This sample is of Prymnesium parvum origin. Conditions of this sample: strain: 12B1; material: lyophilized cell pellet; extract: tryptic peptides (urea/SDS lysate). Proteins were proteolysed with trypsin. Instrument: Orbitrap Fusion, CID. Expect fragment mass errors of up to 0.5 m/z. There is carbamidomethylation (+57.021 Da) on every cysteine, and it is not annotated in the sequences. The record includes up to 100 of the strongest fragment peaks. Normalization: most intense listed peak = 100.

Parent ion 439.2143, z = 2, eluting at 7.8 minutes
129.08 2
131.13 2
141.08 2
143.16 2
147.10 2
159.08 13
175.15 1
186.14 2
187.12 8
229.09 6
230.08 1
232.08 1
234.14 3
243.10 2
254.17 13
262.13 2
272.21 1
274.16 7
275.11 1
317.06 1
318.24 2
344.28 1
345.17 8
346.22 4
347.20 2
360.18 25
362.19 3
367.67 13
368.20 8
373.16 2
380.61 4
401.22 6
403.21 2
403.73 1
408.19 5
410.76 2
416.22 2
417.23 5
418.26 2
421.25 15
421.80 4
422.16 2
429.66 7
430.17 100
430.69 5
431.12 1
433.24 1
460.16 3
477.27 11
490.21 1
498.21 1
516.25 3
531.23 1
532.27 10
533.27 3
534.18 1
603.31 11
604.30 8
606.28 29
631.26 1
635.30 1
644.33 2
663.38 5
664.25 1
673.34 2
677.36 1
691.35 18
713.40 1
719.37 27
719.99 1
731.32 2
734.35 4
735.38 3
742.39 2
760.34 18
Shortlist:
* GTLEDQSK (confidence 99%)
Molecular formula: C35H60N10O16 | Backbone bonds with an ion: 6 of 7 | Protein: Large ribosomal subunit protein eL24-related N-terminal domain-containing protein (AB1Y20_002716, A0AB34JCK1) | Taxon: Prymnesium parvum
Annotation: a2 (131.13) | b2 (159.08) | y2 (234.14) | b3-H2O (254.17) | y3-NH3 (345.17) | y6^2+ (360.18) | y3 (362.19) | b4 (401.22) | y7^2+ (410.76) | precursor-H2O^2+ (430.17) | y4-NH3 (460.16) | y4 (477.27) | b5 (516.25) | y5 (606.28) | y6 (719.37)